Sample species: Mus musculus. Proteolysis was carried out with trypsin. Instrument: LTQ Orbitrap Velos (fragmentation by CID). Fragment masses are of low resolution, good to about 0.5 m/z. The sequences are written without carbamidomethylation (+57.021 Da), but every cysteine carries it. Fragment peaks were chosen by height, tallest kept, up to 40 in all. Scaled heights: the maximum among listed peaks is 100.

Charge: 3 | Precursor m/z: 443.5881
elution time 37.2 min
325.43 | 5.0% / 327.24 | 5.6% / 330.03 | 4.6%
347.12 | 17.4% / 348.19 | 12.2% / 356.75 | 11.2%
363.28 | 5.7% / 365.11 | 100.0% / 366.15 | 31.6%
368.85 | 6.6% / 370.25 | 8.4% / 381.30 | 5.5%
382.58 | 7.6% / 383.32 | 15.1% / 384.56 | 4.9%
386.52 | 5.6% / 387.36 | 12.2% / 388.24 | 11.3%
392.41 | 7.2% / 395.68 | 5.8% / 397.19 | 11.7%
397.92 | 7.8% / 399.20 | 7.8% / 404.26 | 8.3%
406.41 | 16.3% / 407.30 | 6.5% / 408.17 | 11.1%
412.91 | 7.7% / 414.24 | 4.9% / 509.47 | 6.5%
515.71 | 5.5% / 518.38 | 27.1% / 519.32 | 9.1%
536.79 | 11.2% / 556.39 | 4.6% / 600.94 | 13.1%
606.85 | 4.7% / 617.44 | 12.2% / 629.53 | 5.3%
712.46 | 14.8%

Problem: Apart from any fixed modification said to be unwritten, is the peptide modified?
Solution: No reportable modification.

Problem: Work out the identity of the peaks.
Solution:
b7^2 356.75
y3-NH3 370.25
y3 387.36
b8^2 406.41
y4 518.38
y4 M+1 519.32
y9^2 536.79
y10^2 600.94
y5 617.44
y11^2 629.53
b7 712.46

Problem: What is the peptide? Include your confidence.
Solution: AGENRLAVMVLR [0.99]

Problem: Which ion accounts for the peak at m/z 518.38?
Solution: You are looking at y4 at m/z 518.38, which corresponds to the last 4 residues (MVLR), charge 1+.

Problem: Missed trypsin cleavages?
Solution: 1 (after R5).